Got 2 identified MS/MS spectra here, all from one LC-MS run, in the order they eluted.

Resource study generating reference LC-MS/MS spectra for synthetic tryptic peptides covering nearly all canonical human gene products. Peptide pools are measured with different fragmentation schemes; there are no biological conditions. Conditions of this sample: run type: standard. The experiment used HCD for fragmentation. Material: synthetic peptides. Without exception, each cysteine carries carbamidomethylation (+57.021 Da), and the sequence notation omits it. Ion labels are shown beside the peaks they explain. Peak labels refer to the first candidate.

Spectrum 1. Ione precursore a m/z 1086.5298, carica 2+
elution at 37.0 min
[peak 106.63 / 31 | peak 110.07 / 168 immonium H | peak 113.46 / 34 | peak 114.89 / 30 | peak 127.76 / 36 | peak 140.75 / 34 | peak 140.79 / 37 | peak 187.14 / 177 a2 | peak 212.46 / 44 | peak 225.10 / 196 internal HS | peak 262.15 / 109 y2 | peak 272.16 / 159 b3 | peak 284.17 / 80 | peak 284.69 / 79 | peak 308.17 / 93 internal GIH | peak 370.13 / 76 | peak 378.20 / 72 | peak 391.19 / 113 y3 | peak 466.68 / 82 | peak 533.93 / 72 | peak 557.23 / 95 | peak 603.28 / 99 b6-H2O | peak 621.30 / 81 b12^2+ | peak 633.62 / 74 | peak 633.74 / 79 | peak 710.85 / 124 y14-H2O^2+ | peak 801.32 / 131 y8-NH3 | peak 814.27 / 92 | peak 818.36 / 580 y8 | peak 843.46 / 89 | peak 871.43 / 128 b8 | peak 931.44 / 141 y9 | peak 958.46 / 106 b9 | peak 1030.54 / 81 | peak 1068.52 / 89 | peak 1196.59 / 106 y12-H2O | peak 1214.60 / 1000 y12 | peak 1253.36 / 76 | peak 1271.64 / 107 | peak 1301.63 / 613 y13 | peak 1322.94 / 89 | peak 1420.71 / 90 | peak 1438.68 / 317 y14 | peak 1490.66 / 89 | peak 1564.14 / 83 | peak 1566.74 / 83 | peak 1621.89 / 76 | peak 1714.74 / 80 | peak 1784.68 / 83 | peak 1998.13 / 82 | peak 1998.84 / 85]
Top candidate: TIGYEGIHSPSVLPSGGEESR
Confidence: 0.90
Precursor error: -2.0 ppm | Explained intensity: 66% | Residues the ladder does not order: T1-G3, Y4-I7, P10-V12, P14-E18, S20-R21

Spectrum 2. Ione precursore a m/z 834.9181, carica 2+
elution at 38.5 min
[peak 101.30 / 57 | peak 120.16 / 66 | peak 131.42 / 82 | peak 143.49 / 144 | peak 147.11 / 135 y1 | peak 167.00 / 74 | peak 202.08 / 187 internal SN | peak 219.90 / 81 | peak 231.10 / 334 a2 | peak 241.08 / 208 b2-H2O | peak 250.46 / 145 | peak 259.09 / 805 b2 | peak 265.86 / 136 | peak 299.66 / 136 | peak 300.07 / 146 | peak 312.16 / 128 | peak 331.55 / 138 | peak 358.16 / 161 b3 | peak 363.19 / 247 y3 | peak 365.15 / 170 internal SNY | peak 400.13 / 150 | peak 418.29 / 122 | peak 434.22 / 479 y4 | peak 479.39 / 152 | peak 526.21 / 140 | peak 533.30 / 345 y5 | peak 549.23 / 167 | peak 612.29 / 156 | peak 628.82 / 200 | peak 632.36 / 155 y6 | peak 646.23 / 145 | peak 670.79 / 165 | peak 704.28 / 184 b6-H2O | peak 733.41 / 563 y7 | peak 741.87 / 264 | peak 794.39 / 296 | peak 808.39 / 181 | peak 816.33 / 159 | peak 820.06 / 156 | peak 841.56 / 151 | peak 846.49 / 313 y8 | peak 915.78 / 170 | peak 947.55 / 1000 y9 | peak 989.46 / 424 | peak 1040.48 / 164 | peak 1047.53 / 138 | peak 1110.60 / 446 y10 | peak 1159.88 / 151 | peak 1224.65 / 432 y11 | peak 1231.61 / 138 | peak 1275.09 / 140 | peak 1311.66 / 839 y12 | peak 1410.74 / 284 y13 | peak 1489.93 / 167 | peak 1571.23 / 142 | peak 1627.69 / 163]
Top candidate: EEVSNYTLTVVATDK
Confidence: 0.99
Precursor error: -2.2 ppm | Explained intensity: 56% | Residues the ladder does not order: T13-D14